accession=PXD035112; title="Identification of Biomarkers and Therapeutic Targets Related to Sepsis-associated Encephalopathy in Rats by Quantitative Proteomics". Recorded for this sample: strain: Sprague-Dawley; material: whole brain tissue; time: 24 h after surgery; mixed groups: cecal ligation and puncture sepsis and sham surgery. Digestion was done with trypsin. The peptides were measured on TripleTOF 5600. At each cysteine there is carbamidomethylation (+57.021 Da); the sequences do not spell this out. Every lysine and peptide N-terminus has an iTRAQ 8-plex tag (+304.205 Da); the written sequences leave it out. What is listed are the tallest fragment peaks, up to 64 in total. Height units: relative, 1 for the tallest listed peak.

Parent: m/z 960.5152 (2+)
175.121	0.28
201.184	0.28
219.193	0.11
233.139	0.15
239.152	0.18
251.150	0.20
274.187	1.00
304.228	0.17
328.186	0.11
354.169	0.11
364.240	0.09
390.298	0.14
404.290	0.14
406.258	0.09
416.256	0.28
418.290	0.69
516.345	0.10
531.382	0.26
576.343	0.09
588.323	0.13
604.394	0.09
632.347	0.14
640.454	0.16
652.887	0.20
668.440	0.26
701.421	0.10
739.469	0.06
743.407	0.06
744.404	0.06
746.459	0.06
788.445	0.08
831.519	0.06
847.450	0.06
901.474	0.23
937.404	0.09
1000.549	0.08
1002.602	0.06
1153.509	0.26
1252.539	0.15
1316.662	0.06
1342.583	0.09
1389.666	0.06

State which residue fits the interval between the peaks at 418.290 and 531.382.
Gap: 113.092 | Match: leucine or isoleucine (L/I) | Residue mass: 113.084

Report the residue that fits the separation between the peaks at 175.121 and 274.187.
They sit 99.066 apart, and that matches valine (V) (residue mass 99.068).

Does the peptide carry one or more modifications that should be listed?
The answer is no.

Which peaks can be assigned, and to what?
175.121: y1+ +R
274.187: y2+ +V
937.404: y8+
1153.509: y10+ +SE
418.290: b1+ +L
531.382: b2+ +L
668.440: b3+ +H
390.298: a1+
640.454: a3+
251.150: int LH

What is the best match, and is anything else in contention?
LLHVSECMGTVDVR (high, 99%)

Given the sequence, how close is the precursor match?
Since the calculated m/z is 960.5029, the error works out to +12.9 ppm.